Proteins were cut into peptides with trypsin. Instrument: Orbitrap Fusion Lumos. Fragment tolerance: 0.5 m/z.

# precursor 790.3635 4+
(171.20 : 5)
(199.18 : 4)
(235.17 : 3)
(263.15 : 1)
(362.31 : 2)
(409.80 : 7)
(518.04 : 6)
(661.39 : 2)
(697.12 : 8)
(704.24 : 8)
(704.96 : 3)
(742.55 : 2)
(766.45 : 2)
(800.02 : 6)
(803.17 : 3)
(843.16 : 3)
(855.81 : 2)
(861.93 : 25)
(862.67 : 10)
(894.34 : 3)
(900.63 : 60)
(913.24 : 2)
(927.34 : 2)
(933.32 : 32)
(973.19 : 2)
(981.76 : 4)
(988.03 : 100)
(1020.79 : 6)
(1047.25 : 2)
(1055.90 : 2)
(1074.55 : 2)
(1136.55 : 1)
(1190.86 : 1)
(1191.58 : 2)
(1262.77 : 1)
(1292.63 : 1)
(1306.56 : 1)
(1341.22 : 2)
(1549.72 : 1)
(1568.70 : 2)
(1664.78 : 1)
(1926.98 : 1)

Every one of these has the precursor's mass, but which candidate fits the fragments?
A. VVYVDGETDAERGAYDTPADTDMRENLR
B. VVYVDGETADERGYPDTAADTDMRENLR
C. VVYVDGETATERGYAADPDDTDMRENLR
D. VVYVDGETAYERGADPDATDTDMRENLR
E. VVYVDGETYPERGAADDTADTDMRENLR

Option B.

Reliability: 99%
Assignments: y6(2+) (409.80) | y8(2+) (518.04) | y12(2+) (697.12) | y14(2+) (803.17) | y16(2+) (913.24) | y17(3+) (661.39) | y18(3+) (704.24) | y21(3+) (800.02) | y22(3+) (843.16) | y23(3+) (861.93) | y27(3+) (1020.79) | b2 (199.18) | b3 (362.31) | a2 (171.20) | y7 or y25(3+) (933.32)